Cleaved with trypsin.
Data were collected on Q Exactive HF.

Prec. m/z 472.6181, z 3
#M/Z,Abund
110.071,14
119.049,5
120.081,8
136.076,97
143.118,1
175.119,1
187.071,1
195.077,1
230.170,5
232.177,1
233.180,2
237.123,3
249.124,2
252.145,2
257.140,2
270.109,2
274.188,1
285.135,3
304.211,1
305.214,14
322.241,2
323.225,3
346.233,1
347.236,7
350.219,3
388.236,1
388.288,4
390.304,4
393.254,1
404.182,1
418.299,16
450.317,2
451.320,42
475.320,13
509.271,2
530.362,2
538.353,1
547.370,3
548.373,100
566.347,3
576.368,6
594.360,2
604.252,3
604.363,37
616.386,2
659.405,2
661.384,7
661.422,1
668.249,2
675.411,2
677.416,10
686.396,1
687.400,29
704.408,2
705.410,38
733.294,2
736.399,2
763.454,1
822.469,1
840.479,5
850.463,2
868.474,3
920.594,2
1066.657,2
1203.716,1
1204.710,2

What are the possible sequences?
(tmtpro)-LGETYPK(tmtpro)
Chance of being right: 99%
Lower-ranked matches: none close

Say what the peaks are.
y2 at 548.373; immonium Y at 136.076; y1 at 451.320; b4 at 705.410; b3 at 604.363; b4-H2O at 687.400; b1 at 418.299; tag ion at 305.214; b2 at 475.320; a4 at 677.416; a3 at 576.368; a5 at 840.479; a1 at 390.304; b5 at 868.474; b5-H2O at 850.463; y2-H2O at 530.362; internal GE at 187.071